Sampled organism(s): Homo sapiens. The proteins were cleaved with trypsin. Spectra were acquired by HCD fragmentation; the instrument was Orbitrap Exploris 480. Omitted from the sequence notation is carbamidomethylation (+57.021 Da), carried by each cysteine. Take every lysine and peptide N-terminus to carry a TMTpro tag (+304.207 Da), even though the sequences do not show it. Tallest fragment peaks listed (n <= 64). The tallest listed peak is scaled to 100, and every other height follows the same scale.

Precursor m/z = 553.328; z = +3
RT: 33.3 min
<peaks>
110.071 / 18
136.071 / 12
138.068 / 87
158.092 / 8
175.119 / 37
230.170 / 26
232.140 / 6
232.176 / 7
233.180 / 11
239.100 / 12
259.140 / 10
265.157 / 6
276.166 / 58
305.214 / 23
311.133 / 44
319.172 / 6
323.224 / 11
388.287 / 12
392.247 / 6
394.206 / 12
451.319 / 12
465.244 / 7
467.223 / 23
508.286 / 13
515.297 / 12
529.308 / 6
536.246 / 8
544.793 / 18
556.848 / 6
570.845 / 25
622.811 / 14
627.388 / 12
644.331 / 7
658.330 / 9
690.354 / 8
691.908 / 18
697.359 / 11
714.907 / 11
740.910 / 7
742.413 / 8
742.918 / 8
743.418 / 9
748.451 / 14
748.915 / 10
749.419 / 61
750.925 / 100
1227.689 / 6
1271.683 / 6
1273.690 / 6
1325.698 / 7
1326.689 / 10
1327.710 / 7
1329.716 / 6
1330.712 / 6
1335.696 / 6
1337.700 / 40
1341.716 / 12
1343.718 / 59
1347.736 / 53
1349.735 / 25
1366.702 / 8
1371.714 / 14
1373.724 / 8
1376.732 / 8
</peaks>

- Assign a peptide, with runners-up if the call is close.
  STTNKLETR
Probability correct: 0.99

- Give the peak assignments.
  158.092 is y1-NH3 | 175.119 is y1 | 259.140 is y2-NH3 | 276.166 is y2 | 305.214 is whole tag | 392.247 is b1 | 570.845 is b5²⁺ | 627.388 is b6²⁺ | 691.908 is b7²⁺

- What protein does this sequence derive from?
  Plakophilin-1 (PKP1, Q13835), residues 318 to 326.

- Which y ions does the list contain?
  y1 and y2.

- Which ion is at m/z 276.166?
  The ion y2 gives the peak at m/z 276.166; it corresponds to the last 2 residues (TR), charge 1+.